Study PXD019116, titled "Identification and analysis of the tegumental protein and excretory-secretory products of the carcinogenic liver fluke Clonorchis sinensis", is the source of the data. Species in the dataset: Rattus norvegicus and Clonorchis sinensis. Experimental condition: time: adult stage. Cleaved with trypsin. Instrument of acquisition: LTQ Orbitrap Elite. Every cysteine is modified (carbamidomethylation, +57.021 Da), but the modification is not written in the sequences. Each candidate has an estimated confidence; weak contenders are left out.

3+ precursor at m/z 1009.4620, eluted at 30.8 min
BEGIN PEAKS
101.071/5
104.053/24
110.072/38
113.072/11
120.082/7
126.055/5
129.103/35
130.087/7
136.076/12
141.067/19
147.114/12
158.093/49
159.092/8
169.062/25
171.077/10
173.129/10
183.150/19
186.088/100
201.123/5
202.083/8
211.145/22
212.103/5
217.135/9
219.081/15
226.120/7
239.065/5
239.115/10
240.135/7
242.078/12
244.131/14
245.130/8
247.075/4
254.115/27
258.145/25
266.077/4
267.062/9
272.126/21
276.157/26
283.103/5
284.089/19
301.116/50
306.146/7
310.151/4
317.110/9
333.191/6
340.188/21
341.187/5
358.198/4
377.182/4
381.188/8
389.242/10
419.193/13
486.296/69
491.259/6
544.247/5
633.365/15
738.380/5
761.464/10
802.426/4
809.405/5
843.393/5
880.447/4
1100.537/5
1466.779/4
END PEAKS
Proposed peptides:
- NADMSNDM[+15.9949]QDDAVHTAAYALDKFPLEK (leaning)
- NADM[+15.9949]SNDMQDDAVHTAAYALDKFPLEK (doubtful)
The fragments leave the site open.
Observed mass: 3025.364 Da
Peak assignments (best match): 101.071 imm. Q | 104.053 imm. M | 110.072 imm. H | 120.082 imm. F | 129.103 y(1)-H2O+ | 130.087 y(1)-NH3+ | 136.076 imm. Y | 147.114 y(1)+ | 158.093 a(2)+ | 169.062 b(2)-NH3+ | 183.150 internal-PL-CO | 186.088 b(2)+ | 202.083 internal-SN | 211.145 internal-PL | 217.135 internal-FP-CO | 219.081 internal-MS | 239.115 internal-HT | 244.131 internal-DK | 245.130 internal-FP | 247.075 internal-DM | 258.145 y(2)-H2O+ | 276.157 y(2)+ | 283.103 b(3)-H2O+ | 284.089 b(3)-NH3+ | 301.116 b(3)+ | 306.146 internal-AAY | 310.151 internal-HTA | 317.110 internal-SND | 340.188 internal-PLE | 377.182 internal-AAYA | 381.188 internal-HTAA | 389.242 y(3)+ | 486.296 y(4)+ | 633.365 y(5)+ | 761.464 y(6)+ | 802.426 y(14)++